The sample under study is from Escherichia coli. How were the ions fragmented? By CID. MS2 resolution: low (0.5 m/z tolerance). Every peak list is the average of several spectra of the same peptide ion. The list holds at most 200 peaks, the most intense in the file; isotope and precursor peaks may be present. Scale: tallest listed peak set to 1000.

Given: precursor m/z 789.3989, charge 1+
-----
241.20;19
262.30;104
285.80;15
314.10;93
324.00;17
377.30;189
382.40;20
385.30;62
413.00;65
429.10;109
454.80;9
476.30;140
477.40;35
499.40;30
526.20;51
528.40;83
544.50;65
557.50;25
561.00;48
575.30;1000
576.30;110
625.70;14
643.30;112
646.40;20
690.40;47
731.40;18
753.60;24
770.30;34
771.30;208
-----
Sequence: VDVVDDK
ID confidence: high
Runners-up: none
Modified residues: none; Molecular formula: C33H56N8O14; Bonds covered: 6 of 6; Protein's organism: Escherichia coli; Order not fixed by the main ion series: none
Ions assigned: 262.30: y2, 314.10: b3, 377.30: y3, 476.30: y4, 477.40: y4 iso1, 528.40: b5, 575.30: y5, 576.30: y5 iso1, 643.30: b6, 690.40: y6, 771.30: precursor-H2O